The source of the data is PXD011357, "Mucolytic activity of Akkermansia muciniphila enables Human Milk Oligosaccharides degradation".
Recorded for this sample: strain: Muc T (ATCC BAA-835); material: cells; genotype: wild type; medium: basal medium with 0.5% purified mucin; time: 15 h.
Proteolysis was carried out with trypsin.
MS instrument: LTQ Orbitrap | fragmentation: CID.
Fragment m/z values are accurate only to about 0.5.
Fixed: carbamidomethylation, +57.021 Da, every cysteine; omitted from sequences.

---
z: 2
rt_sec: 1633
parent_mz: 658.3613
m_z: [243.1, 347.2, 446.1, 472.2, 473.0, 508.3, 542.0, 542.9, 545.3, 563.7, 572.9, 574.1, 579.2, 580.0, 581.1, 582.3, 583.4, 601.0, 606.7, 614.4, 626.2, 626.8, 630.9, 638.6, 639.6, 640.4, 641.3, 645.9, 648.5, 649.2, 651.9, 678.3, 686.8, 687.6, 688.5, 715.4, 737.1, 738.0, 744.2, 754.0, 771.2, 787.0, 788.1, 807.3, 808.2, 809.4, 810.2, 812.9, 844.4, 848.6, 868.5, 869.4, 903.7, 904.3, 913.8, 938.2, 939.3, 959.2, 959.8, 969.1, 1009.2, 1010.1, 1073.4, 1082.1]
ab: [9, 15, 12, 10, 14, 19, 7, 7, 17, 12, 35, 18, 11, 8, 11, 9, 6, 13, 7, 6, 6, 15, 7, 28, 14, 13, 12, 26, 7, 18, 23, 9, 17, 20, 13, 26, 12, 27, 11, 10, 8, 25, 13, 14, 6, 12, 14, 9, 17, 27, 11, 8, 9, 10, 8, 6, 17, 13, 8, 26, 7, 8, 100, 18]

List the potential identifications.
- LENDEGIVVLSK - 0.99

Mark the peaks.
347.2: y3
446.1: y4
545.3: y5
715.4: y7
844.4: y8
1073.4: y10
243.1: b2
472.2: b4
601.0: b5
771.2: b7
649.2: p-H2O^2+

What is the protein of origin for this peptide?
30S ribosomal protein S1 (Amuc_0247, B2UME1), residues 70 to 81.